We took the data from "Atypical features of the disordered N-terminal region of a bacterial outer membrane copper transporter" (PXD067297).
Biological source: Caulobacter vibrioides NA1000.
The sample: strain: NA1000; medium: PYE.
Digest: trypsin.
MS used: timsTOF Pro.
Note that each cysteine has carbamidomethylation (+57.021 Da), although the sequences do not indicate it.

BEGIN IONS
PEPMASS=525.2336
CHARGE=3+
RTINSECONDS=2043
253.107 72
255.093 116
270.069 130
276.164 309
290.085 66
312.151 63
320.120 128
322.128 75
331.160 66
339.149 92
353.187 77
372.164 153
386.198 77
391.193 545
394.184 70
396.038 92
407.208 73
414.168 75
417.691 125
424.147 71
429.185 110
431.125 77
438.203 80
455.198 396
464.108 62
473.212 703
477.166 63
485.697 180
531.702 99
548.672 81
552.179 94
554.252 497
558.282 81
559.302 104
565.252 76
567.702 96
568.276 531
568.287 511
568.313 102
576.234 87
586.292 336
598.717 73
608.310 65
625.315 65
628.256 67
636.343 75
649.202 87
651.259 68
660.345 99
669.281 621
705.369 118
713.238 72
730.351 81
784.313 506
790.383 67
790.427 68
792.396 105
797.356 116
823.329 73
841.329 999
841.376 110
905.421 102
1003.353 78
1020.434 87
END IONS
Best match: SHFTIFGDDYDTR
Chance of being right: 99%
Modifications: none
Chemical formula: C70H96N18O24
Theoretical neutral mass: 1572.6845 Da
Bond coverage: 9 of 12
Protein match: UDP-glucose 4-epimerase (CCNA_02466, A0A0H3CAI7)
Matched peaks: y2 = 276.16, internal-FGD = 320.12, b3 = 372.16, y3 = 391.19, b4-H2O = 455.20, b4 = 473.21, y8-H2O(2+) = 485.70, y4 = 554.25, b5-H2O = 568.29, b5 = 586.29, y5-H2O = 651.26, y5 = 669.28, y6 = 784.31, b7 = 790.38, y7-H2O = 823.33, y7 = 841.33, b8 = 905.42, b9 = 1020.43